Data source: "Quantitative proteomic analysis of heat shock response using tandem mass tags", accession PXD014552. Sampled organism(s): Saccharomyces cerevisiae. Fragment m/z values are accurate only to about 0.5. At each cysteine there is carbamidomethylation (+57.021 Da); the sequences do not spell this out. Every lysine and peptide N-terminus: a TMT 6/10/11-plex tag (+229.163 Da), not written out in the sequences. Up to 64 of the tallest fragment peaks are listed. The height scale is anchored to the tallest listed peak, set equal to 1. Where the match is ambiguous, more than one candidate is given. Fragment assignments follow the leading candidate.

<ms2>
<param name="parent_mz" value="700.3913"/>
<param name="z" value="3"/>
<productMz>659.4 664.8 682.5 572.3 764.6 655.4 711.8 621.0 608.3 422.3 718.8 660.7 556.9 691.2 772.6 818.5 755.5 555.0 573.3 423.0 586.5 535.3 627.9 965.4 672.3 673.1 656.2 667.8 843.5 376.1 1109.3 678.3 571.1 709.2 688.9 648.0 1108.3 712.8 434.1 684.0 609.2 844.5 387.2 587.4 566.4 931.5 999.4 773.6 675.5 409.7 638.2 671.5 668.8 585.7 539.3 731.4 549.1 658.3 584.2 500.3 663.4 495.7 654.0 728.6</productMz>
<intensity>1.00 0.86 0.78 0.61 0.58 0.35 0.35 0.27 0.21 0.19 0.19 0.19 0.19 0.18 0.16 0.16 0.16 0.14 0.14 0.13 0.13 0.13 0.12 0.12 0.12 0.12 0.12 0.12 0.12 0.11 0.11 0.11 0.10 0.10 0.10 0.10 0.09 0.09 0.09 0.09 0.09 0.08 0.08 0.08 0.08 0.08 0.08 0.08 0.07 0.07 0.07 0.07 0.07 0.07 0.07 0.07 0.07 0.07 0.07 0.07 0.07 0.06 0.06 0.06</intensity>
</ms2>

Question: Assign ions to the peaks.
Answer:
376.1,y1+
556.9,b7++
572.3,y3+
573.3,y3+ M+1
608.3,b3+
609.2,b3+ M+1
621.0,b8++
655.4,b9-H2O++
659.4,y4+
664.8,b9++
711.8,b10-H2O++
755.5,y5-NH3+ or b11-H2O++
764.6,b11++
772.6,y5+
773.6,y5+ M+1
818.5,b5+
965.4,b6+

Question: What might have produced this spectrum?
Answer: YTNPLFM(+15.99)QSISPVK (confidence 99%)

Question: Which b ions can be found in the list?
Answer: b3, b5, b6, b7, b8, b9 and b11.

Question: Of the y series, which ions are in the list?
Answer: y1, y3, y4 and y5.

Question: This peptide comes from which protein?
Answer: SRP-independent targeting protein 3 (PHO88, P38264), residues 115 to 128.

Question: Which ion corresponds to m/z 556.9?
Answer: m/z 556.9: b7++, the first 7 residues (YTNPLFM), charge 2+.